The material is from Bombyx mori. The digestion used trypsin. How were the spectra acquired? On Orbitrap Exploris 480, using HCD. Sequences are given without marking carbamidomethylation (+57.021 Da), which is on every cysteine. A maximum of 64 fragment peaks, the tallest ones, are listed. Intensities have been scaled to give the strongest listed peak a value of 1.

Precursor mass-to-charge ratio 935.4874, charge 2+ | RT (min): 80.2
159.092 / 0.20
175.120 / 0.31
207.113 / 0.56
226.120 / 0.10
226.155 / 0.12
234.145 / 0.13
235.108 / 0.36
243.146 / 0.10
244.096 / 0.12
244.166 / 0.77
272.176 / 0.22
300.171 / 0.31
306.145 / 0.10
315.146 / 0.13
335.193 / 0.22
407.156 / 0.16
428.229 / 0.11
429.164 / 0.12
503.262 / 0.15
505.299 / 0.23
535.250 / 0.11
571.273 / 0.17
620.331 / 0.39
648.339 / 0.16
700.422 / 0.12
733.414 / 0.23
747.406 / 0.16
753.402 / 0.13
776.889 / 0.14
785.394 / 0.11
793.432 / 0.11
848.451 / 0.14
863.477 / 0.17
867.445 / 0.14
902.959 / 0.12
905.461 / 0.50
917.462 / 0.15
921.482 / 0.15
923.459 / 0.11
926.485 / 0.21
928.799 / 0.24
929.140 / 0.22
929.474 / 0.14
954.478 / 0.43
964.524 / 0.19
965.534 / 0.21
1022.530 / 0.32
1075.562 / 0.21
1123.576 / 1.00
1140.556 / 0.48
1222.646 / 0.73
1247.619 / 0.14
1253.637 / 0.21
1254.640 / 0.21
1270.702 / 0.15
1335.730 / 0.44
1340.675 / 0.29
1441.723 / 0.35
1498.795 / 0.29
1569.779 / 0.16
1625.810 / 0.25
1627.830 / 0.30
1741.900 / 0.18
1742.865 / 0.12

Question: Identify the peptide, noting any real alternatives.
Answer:
#1 KNEYLVTTQFEAISAR	0.99

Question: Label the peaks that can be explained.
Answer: y1 at 175.120, b2-NH3 at 226.120, b2 at 243.146, int(NEY) at 407.156, b4 at 535.250, b5 at 648.339, b6 at 747.406, b7 at 848.451, y8 at 921.482, precursor-H2O++ at 926.485, y9 at 1022.530, y10 at 1123.576, y11 at 1222.646, y12 at 1335.730, y13 at 1498.795, y14 at 1627.830

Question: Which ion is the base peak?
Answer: The peak at m/z 1123.576 is the ion y10, which here means the last 10 residues (TTQFEAISAR), charge 1+.

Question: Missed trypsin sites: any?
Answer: 1 skipped, after K1.

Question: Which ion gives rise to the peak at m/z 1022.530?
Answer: The annotation at m/z 1022.530 is y9, which stands for the last 9 residues (TQFEAISAR), charge 1+.

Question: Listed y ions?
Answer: y1, y8, y9, y10, y11, y12, y13 and y14.